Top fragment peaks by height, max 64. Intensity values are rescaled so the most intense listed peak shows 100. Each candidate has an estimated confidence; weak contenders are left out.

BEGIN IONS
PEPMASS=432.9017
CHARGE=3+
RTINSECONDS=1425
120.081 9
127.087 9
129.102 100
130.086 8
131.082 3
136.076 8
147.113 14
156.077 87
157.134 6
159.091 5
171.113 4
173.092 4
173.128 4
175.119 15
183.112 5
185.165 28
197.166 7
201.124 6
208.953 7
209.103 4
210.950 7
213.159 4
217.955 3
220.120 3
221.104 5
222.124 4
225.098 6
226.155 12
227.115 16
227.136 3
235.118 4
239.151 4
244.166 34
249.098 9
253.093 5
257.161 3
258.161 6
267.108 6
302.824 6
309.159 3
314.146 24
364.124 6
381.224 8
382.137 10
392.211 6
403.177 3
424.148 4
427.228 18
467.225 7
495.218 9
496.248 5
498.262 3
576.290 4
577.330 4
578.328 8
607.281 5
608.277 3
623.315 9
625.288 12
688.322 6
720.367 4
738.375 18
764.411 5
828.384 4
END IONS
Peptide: IVKQENSAISAH
Match probability: 99%
Precursor error: -0.1 ppm
Share of listed intensity explained: 30%
Bonds covered: 7 of 11
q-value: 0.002
Neutral mass: 1295.683 Da
Peptide ends: one end was not made by the enzyme
Assignments: y1 = 156.08 | a2 = 185.17 | y2-H2O = 209.10 | b2 = 213.16 | b4-H2O++ = 226.16 | y2 = 227.12 | y3 = 314.15 | y4 = 427.23 | y5 = 498.26 | y8 = 828.38

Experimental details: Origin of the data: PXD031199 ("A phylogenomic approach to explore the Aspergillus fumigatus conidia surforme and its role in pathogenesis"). Recorded for this sample: material: conidial surface peptides (trypsin shaving); medium: potato dextrose agar. Protease: trypsin. MS/MS acquired on Q Exactive HF.